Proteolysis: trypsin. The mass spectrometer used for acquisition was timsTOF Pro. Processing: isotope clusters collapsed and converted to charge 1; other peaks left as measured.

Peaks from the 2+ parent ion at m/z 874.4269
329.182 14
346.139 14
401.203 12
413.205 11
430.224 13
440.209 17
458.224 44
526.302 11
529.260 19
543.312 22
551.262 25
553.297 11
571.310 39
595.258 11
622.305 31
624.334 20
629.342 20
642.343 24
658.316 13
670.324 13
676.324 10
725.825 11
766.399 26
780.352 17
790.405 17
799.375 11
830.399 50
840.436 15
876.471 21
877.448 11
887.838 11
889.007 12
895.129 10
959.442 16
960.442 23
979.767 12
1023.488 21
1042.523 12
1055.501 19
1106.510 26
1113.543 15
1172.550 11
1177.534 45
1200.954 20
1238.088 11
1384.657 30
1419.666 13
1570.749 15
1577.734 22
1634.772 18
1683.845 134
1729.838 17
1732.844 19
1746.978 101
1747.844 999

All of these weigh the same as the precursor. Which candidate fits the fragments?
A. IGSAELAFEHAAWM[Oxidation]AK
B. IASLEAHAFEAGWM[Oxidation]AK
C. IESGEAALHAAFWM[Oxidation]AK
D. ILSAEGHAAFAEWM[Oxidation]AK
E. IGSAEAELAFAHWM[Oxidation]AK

A fits best. How many b and y ions does each candidate match? 14 for A, 2 for B, 3 for C, 4 for D and 8 for E.

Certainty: secure
Assigned peaks:
precursor: 1747.844
y7: 830.399
y10: 1177.534
b5: 458.224
b6: 571.310
y5: 622.305
y7-CH4SO: 766.399
y9: 1106.510
y4: 551.262
b7: 642.343
y14: 1577.734
a6: 543.312
b7-H2O: 624.334
y6-CH4SO: 629.342
b10: 1055.501
y15: 1634.772
b5-H2O: 440.209
y8: 959.442
y10-CH4SO: 1113.543
b4: 329.182
y12: 1419.666
int(SAEL): 401.203
b6-H2O: 553.297
y6-NH3: 676.324